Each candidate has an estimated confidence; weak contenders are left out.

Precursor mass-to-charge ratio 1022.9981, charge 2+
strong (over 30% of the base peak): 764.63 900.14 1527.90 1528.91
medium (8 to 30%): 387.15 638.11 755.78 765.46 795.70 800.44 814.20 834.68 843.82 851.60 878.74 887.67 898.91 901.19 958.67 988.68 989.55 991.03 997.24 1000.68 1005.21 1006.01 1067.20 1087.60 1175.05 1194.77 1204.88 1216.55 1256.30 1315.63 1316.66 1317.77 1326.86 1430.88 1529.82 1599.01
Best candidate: MDISAPDVEVHGPEWNLK[Label:13C(6)15N(2)]
Match confidence: high, 99%
PTMs: a heavy SILAC label on K18
Calculated mass: 2043.9815 Da
Mass error: +0.1 ppm
Share of listed intensity explained: 58%
Bonds covered: 10 of 17
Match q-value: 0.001
Source protein: AHNAK nucleoprotein (Ahnak, E9Q616)
Measured neutral mass: 2043.982 Da
Order not shown by the fragments: M1-D2, G12-K18
Fragment ions: y13(2+) at 764.63 | y15-18(2+) or y7-17 at 834.68 | y15(2+) at 843.82 | y7 at 851.60 | y16(2+) at 900.14 | b9 at 958.67 | y8 at 988.68 | y8+i at 989.55 | y9 at 1087.60 | b11 at 1194.77 | y10 at 1216.55 | y11 at 1315.63 | y12 at 1430.88 | y13 at 1527.90 | y13+i at 1528.91 | y14 at 1599.01

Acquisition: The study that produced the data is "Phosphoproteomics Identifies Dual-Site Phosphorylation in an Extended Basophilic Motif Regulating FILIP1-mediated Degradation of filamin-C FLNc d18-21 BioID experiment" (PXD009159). The sample originates from Mus musculus. The study asks which proteins lie close to the filamin-C (FLNc) Ig-like domains 18-21, including its unique insert, in contracting mouse myotubes, using quantitative BioID. SILAC-labelled C2 myotubes expressing BirA* alone, BirA*-FLNc d18-21 with biotin, or BirA*-FLNc d18-21 without biotin were mixed 1:1:1 before streptavidin pull-down. Digestion: trypsin. For these measurements the instrument was LTQ Orbitrap Elite. Fragments were measured at unit resolution, so match them within 0.5 m/z.